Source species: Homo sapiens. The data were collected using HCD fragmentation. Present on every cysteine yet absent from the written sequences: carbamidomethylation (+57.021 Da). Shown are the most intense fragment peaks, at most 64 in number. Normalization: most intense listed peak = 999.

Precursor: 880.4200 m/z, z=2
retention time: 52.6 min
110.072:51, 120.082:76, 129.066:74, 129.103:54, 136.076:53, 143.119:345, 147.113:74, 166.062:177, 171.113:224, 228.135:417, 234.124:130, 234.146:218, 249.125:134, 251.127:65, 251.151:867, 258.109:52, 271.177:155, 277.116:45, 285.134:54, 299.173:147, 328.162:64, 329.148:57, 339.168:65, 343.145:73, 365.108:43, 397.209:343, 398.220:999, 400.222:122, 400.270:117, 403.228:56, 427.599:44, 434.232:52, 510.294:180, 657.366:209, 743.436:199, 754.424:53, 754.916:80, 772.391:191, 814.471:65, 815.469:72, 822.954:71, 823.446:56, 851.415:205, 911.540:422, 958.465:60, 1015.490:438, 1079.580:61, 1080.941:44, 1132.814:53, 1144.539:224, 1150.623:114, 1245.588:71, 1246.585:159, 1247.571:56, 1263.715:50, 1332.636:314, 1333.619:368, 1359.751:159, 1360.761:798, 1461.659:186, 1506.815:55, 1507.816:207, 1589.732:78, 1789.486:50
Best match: AVGAQ(+0.98)STEGWDFLYSK
Confidence: 0.85
Other contenders: something else (0.15)
Modified residues: deamidation on Q5; Mass error: +8.7 ppm; Source protein: Endoplasmic reticulum aminopeptidase 1 (ERAP1, Q9NZ08); Protein's organism: Homo sapiens; Observed mass: 1758.825 Da; Residues the ladder does not order: A1-V2, Q5-S6
Assignments:
y1 +K: 147.113
y2 +S: 234.146
y3 +Y: 397.209
y4 +L: 510.294
y5 +F: 657.366
y6 +D: 772.391
y7 +W: 958.465
y8 +G: 1015.490
y9 +E: 1144.539
y10 +T: 1245.588
y12 +Q(+0.98)S: 1461.659
y14 +GA: 1589.732
b2 +AV: 171.113
b3 +G: 228.135
b4 +A: 299.173
y1-H2O: 129.103
a2: 143.119
a4: 271.177
GAQ(+0.98) internal: 258.109
immonium F: 120.082
immonium Y: 136.076